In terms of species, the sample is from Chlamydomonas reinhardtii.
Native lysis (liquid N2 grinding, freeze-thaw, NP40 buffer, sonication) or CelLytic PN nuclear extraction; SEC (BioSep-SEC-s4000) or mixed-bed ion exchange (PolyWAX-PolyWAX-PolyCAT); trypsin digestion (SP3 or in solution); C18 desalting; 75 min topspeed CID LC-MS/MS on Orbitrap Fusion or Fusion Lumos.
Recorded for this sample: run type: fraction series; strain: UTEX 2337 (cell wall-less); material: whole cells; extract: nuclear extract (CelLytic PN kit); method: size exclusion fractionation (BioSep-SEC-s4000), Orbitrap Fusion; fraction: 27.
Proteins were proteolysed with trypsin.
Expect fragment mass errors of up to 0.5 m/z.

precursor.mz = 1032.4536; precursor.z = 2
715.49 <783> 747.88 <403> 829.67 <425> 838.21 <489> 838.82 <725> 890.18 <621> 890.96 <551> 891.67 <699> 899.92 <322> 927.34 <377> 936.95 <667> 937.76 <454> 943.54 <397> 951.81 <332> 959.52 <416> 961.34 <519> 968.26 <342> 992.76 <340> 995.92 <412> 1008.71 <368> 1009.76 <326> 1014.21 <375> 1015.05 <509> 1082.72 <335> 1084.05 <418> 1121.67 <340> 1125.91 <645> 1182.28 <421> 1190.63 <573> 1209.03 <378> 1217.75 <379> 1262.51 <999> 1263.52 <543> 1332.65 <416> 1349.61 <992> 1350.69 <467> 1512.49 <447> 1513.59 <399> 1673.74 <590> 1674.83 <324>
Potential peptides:
- KYVC[Carbamidomethyl]C[Carbamidomethyl]YSC[Carbamidomethyl]NNPETQIK	near certain
Elemental formula: C86H134N24O29S3
Error: +0.8 ppm
Taxon: Chlamydomonas reinhardtii
Observed mass: 2062.893 Da
Fragment matches: b10 at 1349.61 | y6 at 715.49 | y13 at 1673.74 | y10 at 1190.63 | b7 at 961.34 | b10 13C at 1350.69 | y8 at 943.54 | y13 13C at 1674.83